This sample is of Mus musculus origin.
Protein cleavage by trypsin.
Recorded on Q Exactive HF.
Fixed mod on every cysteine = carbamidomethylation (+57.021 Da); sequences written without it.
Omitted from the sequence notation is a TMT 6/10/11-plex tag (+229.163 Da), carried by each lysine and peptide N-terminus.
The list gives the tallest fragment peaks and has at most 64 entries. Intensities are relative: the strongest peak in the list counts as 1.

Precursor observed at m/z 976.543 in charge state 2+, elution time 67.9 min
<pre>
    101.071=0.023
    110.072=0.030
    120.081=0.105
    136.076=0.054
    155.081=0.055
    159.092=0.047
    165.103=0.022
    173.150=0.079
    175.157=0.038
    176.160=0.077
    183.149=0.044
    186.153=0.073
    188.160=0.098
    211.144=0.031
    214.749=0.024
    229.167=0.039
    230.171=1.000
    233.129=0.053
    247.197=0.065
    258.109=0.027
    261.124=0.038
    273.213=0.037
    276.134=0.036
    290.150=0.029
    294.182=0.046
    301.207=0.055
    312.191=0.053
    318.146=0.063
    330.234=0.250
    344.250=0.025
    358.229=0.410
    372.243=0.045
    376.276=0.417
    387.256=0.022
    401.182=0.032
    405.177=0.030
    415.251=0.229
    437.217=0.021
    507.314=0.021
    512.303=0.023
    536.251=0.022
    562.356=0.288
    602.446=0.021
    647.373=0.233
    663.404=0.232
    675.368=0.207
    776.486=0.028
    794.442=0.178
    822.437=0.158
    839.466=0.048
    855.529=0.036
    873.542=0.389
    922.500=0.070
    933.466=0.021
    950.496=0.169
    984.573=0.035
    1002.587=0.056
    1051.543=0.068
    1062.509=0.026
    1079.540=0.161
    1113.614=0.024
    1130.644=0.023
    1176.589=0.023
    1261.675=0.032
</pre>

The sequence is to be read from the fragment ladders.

The neutral mass calculated from the precursor m/z 976.543 and charge 2+ is 1951.071 Da.

In the y series, reading runs from the C-terminus and begins at water plus a proton (19.018):
y1 376.276: +357.258 = K(+229.16)
y2 562.356: +186.080 = W
y3 663.404: +101.048 = T
y4 776.486: +113.082 = L/I
y5 873.542: +97.056 = P
y6 1002.587: +129.045 = E
y7 1130.644: +128.057 = Q
What remains between the final y ion and the whole peptide (MH+)? 821.43 = a gap (residues unknown)

The b series is read from the N-terminus and starts from a proton (1.007):
b1 358.229: +357.222 = Q with the terminal +229.16
b2 415.251: +57.022 = G
b3 512.303: +97.052 = P
b4 675.368: +163.065 = Y
b5 822.437: +147.069 = F
b6 950.496: +128.059 = Q
b7 1079.540: +129.044 = E
b8 1176.589: +97.049 = P

Peptide: QGPYFQEPLTWK | calculated mass: 1951.061 Da. Note that the steps do not separate L from I.

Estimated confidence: 99%
Fragment assignments: 376.28 = y1, 562.36 = y2, 663.40 = y3, 776.49 = y4, 873.54 = y5, 1002.59 = y6, 1130.64 = y7, 358.23 = b1, 415.25 = b2, 512.30 = b3, 675.37 = b4, 822.44 = b5, 950.50 = b6, 1079.54 = b7, 1176.59 = b8, 855.53 = y5-H2O, 984.57 = y6-H2O, 1113.61 = y7-NH3, 933.47 = b6-NH3, 1062.51 = b7-NH3, 330.23 = a1, 387.26 = a2, 647.37 = a4, 794.44 = a5, 922.50 = a6, 1051.54 = a7, 155.08 = internal GP, 183.15 = internal PL-CO, 211.14 = internal PL, 233.13 = internal PY-CO, 258.11 = internal QE, 261.12 = internal PY, 276.13 = internal FQ, 294.18 = internal PLT-H2O, 312.19 = internal PLT, 318.15 = internal GPY, 405.18 = internal FQE, 536.25 = internal PYFQ, 101.07 = immonium Q, 120.08 = immonium F, 136.08 = immonium Y, 159.09 = immonium W, 230.17 = tag ion